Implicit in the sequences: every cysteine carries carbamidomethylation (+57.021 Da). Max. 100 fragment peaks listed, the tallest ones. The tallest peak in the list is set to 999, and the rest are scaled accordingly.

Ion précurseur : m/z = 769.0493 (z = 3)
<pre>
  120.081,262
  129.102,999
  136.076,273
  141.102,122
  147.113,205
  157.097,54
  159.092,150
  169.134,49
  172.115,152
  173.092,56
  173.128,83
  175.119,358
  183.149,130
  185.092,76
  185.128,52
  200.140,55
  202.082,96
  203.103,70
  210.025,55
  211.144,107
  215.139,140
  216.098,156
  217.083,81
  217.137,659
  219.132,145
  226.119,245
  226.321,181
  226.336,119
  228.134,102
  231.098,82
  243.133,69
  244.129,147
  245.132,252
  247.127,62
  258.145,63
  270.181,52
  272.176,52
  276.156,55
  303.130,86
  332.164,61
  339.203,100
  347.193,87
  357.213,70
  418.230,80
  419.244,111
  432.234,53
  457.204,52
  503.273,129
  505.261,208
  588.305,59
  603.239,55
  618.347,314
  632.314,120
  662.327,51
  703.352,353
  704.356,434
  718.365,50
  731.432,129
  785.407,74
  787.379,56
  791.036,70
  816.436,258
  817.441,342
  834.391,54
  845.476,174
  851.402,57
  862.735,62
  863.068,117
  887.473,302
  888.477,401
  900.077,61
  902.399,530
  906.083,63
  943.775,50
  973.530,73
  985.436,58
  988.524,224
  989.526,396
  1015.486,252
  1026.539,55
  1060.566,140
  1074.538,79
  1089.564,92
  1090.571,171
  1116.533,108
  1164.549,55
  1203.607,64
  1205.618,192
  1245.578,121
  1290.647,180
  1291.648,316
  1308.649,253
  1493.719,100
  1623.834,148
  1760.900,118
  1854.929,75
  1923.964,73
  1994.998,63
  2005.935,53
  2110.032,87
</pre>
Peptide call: IWSRDEDITESQNILSAAEK (0.99)
Modified residues: none | Elemental formula: C98H157N27O37 | Calculated mass: 2304.1234 Da | Mass error: +1.2 ppm | Species: Rattus norvegicus | Precursor neutral mass: 2304.126 Da | Stretches of unproven order: I1-E6
Assigned peaks: 129.102 y1-H2O+ | 902.399 b7+ | 618.347 y6+ | 1015.486 b8+ | 505.261 y5+ | 147.113 y1+ | 1290.647 y12+ | 845.476 y8+ | 159.092 Imm-W | 244.129 y5-H2O++ | 1060.566 y10+ | 731.432 y7+ | 1245.578 b10+ | 1116.533 b9+ | 347.193 y3+ | 418.230 y4+ | 973.530 y9+ | 357.213 y7-H2O++ | 258.145 y2-H2O+ | 787.379 b6+ | 276.156 y2+ | 272.176 a2+

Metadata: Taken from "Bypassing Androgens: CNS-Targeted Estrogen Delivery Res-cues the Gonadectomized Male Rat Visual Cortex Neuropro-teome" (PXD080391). Taxonomy: Rattus norvegicus. Recorded for this sample: strain: Brown Norway; material: visual cortex; treatment: orchiectomy. The protease used was trypsin. For these measurements the instrument was Orbitrap Exploris 480.